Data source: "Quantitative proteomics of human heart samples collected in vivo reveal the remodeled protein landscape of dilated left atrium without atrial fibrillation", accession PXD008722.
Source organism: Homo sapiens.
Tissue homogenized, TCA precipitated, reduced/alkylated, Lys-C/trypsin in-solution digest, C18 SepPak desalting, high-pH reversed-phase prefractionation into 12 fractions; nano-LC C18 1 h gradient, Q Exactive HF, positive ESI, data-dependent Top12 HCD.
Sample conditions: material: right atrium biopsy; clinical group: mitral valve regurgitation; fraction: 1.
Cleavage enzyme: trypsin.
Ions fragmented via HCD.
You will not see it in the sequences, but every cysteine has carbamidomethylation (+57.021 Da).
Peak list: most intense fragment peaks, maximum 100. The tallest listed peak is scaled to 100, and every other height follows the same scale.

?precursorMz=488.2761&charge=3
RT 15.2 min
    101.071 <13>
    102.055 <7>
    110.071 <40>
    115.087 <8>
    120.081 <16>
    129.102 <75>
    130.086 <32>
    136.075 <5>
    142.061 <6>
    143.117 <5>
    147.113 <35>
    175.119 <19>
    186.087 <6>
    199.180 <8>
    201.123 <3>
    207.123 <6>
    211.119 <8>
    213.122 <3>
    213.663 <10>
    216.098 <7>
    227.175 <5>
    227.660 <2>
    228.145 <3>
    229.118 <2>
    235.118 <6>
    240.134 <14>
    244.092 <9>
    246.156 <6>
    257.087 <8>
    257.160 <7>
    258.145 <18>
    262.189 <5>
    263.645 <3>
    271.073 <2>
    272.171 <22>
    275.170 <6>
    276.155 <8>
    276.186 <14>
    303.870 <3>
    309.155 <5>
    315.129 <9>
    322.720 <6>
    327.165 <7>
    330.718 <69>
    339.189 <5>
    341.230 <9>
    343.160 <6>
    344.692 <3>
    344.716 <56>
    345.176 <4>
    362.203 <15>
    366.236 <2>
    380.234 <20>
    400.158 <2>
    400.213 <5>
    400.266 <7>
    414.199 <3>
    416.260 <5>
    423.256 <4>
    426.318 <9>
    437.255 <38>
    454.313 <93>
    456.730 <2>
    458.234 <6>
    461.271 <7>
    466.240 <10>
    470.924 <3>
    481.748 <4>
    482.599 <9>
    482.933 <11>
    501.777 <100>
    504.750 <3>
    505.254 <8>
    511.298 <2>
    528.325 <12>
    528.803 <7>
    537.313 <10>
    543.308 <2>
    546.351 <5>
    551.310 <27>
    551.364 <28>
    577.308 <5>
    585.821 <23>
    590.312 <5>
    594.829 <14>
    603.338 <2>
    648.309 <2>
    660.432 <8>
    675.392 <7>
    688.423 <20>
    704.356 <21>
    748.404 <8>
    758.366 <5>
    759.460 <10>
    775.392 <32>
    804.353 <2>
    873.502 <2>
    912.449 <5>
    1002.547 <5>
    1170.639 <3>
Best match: ARLLPHANEVSQK
Est. probability: 99%
Chemical formula: C63H107N21O19 | Calculated mass: 1461.8052 Da | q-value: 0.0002 | Protein match: Apolipoprotein A-IV (APOA4, P06727) | Residues: 111-123 | Precursor neutral mass: 1461.806 Da | Order not fixed by the main ion series: A1-R2
Ion assignments: 147.113 -> y1, 275.170 -> y2, 362.203 -> y3, 461.271 -> y4, 590.312 -> y5, 704.356 -> y6, 775.392 -> y7, 912.449 -> y8, 456.730 -> y8(2+), 505.254 -> y9(2+), 228.145 -> b2, 341.230 -> b3, 454.313 -> b4, 227.660 -> b4(2+), 551.364 -> b5, 276.186 -> b5(2+), 688.423 -> b6, 344.716 -> b6(2+), 759.460 -> b7, 380.234 -> b7(2+), 873.502 -> b8, 437.255 -> b8(2+), 1002.547 -> b9, 501.777 -> b9(2+), 551.310 -> b10(2+), 594.829 -> b11(2+), 129.102 -> y1-H2O, 130.086 -> y1-NH3, 257.160 -> y2-H2O, 258.145 -> y2-NH3, 345.176 -> y3-NH3, 758.366 -> y7-NH3, 211.119 -> b2-NH3, 1170.639 -> b11-H2O, 585.821 -> b11-H2O(2+), 426.318 -> a4, 660.432 -> a6, 482.599 -> precursor-NH3(3+), 186.087 -> int AN, 199.180 -> int LL-CO, 201.123 -> int EV-CO, 207.123 -> int PH-CO, 216.098 -> int SQ, 227.175 -> int LL, 229.118 -> int EV, 235.118 -> int PH, 244.092 -> int NE, 315.129 -> int ANE, 343.160 -> int NEV, 414.199 -> int ANEV, 648.309 -> int PHANEV, 101.071 -> imm. Q, 102.055 -> imm. E, 110.071 -> imm. H, 482.933 -> precursor-NH3(3+) 13C